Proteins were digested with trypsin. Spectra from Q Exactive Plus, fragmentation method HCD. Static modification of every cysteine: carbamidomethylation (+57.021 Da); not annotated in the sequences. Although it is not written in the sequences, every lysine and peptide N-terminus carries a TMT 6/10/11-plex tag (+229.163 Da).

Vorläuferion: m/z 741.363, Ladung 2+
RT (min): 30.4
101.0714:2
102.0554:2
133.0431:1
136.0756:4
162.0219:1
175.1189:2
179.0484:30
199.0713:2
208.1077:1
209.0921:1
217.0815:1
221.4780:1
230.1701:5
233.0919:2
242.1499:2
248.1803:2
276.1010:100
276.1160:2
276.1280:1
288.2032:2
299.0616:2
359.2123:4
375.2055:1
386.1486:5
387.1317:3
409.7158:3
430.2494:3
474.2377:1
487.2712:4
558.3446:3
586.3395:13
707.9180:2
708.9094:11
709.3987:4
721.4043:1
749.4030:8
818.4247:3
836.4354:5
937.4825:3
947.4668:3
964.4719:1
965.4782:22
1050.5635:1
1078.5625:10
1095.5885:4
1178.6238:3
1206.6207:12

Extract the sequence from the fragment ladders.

With m/z 741.363 and charge 2+, the precursor has a neutral mass of 1480.711 Da.

With a proton (1.007) as the starting point, the b ladder from the N-terminus reads:
b1 359.2123: +358.2050 = E with the terminal +229.16
b2 430.2494: +71.0371 = A
b3 487.2712: +57.0218 = G
b4 586.3395: +99.0683 = V
b5 749.4030: +163.0635 = Y
b6 836.4354: +87.0324 = S
b7 965.4782: +129.0428 = E
b8 1078.5625: +113.0843 = L/I
b9 1206.6207: +128.0582 = Q
Subtract the last b ion from the whole peptide (MH+, less water): 257.09 = perhaps C(+57.02) + P, or E + Q (order unknown)

Combined: EAGVYSELQ(257.09 Da). These steps give only the mass of each gap. L is written for L/I.

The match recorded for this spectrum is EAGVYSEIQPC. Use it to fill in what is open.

Gap 257.09 -> PC(+57.02) (257.083)
Its calculated mass is 1480.707 Da, and the precursor gives 1480.711.

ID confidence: almost certain
Assignments: [(101.0714, "immonium Q"), (102.0554, "immonium E"), (133.0431, "immonium C(cam)"), (136.0756, "immonium Y"), (179.0484, "y1"), (199.0713, "int SE-H2O"), (217.0815, "int SE"), (230.1701, "cleaved tag"), (242.1499, "int IQ"), (276.1010, "y2"), (359.2123, "b1"), (386.1486, "y3-H2O"), (387.1317, "y3-NH3"), (430.2494, "b2"), (487.2712, "b3"), (558.3446, "a4"), (586.3395, "b4"), (721.4043, "a5"), (749.4030, "b5"), (818.4247, "b6-H2O"), (836.4354, "b6"), (937.4825, "a7"), (947.4668, "b7-H2O"), (965.4782, "b7"), (1050.5635, "a8"), (1078.5625, "b8"), (1178.6238, "a9"), (1206.6207, "b9")]